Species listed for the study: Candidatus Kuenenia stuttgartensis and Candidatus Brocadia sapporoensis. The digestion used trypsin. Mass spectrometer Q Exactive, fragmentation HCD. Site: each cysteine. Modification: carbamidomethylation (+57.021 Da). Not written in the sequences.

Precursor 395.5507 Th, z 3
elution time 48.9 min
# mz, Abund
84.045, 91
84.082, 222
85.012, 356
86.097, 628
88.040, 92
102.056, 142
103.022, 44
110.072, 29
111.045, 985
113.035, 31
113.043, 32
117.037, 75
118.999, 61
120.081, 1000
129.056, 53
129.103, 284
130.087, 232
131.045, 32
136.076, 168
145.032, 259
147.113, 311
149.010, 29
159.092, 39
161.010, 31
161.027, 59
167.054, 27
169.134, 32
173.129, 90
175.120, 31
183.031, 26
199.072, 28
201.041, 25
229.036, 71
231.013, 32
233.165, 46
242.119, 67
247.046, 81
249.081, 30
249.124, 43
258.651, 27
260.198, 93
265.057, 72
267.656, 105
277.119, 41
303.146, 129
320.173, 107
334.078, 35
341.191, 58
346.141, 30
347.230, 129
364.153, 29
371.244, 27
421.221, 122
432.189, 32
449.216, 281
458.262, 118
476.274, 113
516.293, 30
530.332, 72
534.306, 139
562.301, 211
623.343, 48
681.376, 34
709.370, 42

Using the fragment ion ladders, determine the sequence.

Precursor at m/z 395.5507 and 3+, hence neutral mass 1183.630 Da.

Reading the y ions from the C-terminus, with water plus a proton (19.018) as the start:
y1 147.113: +128.095 = K
y2 260.198: +113.085 = L/I
y3 347.230: +87.032 = S
y4 476.274: +129.044 = E
y5 623.343: +147.069 = F
From the last y ion to the intact peptide (MH+): 561.29 = a gap (residues unknown)

b ions: N-terminus first, starting mass one proton (1.007):
b2 320.173: +319.166 = perhaps R + Y (order unknown)
b3 449.216: +129.043 = E
b4 562.301: +113.085 = L/I
b5 709.370: +147.069 = F

Reading, N- to C-terminus: [319.166 Da]ELFESLK (unresolved stretches are given as masses). L = Leu or Ile.

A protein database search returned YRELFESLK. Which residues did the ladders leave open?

319.166 = YR (calculated 319.164)
Calculated mass 1183.624 Da; observed 1183.630 Da.

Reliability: high, 99%
Assignments: Imm-F at 120.081 | Imm-L/I at 86.097 | y1 at 147.113 | y1-18 at 129.103 | b3 at 449.216 | y1-17 at 130.087 | Imm-K-17 at 84.082 | b4 at 562.301 | Imm-Y at 136.076 | Imm-E at 102.056 | a4 at 534.306 | y3 at 347.230 | b2-17 at 303.146 | a3 at 421.221 | y4-18 at 458.262 | y4 at 476.274 | b2 at 320.173 | y2 at 260.198 | Imm-E-18 at 84.045 | y5 at 623.343 | internal-FE-28 at 249.124 | b5 at 709.370 | internal-FE at 277.119 | a5 at 681.376 | b3-17 at 432.189 | internal-FES-18 at 346.141 | internal-FES at 364.153